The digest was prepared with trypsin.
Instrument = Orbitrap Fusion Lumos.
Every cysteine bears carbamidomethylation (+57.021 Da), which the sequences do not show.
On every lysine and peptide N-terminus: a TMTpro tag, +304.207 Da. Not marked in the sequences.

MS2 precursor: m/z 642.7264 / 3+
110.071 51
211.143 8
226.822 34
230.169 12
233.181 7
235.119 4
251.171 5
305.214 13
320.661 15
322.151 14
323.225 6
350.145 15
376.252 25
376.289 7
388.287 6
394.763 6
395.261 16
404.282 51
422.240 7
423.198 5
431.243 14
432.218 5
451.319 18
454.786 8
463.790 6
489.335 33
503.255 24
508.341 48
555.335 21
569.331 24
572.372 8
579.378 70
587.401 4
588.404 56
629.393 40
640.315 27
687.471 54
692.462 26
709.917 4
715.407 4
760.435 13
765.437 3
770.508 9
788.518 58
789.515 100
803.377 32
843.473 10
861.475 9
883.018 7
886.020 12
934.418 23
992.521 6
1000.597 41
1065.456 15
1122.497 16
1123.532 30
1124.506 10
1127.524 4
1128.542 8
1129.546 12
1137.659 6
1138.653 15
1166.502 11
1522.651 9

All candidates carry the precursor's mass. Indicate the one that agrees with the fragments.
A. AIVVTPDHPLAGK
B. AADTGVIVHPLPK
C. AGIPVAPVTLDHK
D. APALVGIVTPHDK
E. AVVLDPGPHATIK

Choice A (AIVVTPDHPLAGK). In terms of matched b and y ions, the counts are 17 for A, 2 for B, 2 for C, 2 for D and 3 for E.

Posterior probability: 0.99
Assignments:
m/z 451.319: y1
m/z 508.341: y2
m/z 579.378: y3
m/z 692.462: y4
m/z 789.515: y5
m/z 395.261: y5(2+)
m/z 463.790: y6(2+)
m/z 1138.653: y8
m/z 376.252: b1
m/z 489.335: b2
m/z 588.404: b3
m/z 687.471: b4
m/z 788.518: b5
m/z 1000.597: b7
m/z 1137.659: b8
m/z 569.331: b8(2+)
m/z 709.917: b11(2+)
m/z 770.508: b5-18
m/z 211.143: internal PL
m/z 235.119: internal HP
m/z 350.145: internal PDH
m/z 110.071: imm H
m/z 305.214: cleaved tag
Likely interfering peptide: VPAGMTMMYHAQER (3+), giving y3 432.218, y4 503.255, b3 572.372, b4 629.393, y5 640.315, b5 760.435, y6 803.377, y7 934.418, b7 992.521, y8 1065.456, y9 1166.502, y13 1522.651